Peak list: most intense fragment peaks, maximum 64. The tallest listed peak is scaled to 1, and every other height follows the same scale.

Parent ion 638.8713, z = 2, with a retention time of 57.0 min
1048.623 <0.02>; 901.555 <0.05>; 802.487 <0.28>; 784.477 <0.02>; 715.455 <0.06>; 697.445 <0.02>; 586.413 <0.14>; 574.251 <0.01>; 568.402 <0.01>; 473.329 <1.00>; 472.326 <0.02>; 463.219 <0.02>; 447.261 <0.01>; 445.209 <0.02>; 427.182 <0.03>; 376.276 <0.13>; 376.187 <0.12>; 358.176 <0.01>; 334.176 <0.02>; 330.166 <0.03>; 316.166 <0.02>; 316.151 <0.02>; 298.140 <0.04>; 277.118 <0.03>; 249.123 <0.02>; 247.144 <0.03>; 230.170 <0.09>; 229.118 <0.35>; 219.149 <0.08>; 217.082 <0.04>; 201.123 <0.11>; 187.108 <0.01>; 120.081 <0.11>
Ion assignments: 376.276 [y1 +K[TMT6plex]] | 473.329 [y2 +P] | 586.413 [y3 +L] | 715.455 [y4 +E] | 802.487 [y5 +S] | 901.555 [y6 +V] | 1048.623 [y7 +F] | 229.118 [b2 +VE] | 376.187 [b3 +F] | 568.402 [y3-H2O] | 697.445 [y4-H2O] | 784.477 [y5-H2O] | 358.176 [b3-H2O] | 201.123 [a2] | 187.108 [internal VS] | 217.082 [internal SE] | 219.149 [internal FV-CO] | 247.144 [internal FV] | 249.123 [internal EF-CO] | 277.118 [internal EF] | 298.140 [internal VSE-H2O] | 316.151 [internal VSE] | 316.166 [internal FVS-H2O] | 330.166 [internal SEL] | 334.176 [internal FVS] | 463.219 [internal EFVS] | 120.081 [Imm-F] | 230.170 [tag ion]
Putative peptide: VEFVSELPK[TMT6plex] (confidence 99%)
Modified residues: a TMT 6/10/11-plex tag on K9 | Source protein: Acyl-coenzyme A synthetase ACSM1, mitochondrial (Acsm1, Q91VA0) | Residues: 546-554 | Organism: Mus musculus

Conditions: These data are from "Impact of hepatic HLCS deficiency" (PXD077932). The sample originates from Mus musculus. Sample details: run type: fraction series; material: liver; genotype: Hlcs floxed; time: 24 h fasted; tmt mix: eGFP-injected control and iCre-injected Hlcs liver knockout; fraction: 18. Proteolysis: trypsin. Spectra were acquired by HCD fragmentation; the instrument was Orbitrap Fusion Lumos.